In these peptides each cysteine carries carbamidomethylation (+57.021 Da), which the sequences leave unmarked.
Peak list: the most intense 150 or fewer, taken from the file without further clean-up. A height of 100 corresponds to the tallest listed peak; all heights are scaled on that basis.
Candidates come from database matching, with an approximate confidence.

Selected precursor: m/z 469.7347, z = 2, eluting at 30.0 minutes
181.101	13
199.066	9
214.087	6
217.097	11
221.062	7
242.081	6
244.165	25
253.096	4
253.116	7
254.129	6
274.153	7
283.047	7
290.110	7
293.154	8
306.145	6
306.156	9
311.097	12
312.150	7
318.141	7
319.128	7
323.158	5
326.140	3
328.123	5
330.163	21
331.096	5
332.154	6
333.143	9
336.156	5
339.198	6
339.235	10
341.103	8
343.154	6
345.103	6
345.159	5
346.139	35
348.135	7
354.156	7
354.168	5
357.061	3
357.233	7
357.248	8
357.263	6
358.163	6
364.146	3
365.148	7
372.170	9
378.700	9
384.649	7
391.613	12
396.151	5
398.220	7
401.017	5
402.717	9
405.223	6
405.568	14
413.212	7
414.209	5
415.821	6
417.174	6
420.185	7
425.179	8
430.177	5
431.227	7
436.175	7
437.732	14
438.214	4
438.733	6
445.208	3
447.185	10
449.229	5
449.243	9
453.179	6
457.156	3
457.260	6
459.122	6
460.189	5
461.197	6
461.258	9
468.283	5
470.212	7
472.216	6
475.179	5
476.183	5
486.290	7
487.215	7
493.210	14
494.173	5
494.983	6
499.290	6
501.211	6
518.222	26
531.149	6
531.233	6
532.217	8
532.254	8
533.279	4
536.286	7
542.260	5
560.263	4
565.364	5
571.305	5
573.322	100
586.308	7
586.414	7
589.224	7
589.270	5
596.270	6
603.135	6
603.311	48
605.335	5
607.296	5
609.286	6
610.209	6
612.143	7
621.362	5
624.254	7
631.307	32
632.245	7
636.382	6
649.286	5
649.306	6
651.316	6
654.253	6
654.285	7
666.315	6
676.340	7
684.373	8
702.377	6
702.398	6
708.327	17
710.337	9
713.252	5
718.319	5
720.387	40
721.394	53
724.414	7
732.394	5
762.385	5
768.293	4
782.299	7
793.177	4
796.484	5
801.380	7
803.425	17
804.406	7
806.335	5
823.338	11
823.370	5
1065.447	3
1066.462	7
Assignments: 244.17 (y(2)) | 339.24 (y(3)-18) | 348.14 (b(3)-18) | 357.25 (y(3)) | 437.73 (p-64(2+)) | 453.18 (b(4)) | 468.28 (y(4)-18) | 486.29 (y(4)) | 518.22 (b(5)-64) | 573.32 (y(5)) | 631.31 (b(6)-64) | 702.38 (y(6)-18) | 720.39 (y(6)) | 803.43 (y(7)-64)
Candidate: AM[Oxidation]FSELPK (very strong)
Precursor mass error: -3.3 ppm
Explained intensity: 23%
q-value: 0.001
Source protein: Alpha-2-macroglobulin (LOC113115116, A0A6P6QYB1)
Residues whose order the peaks leave open: A1-M2, P7-K8

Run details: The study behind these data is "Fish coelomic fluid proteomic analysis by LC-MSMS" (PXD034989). Cleavage enzyme: trypsin. The mass spectrometer was timsTOF Pro.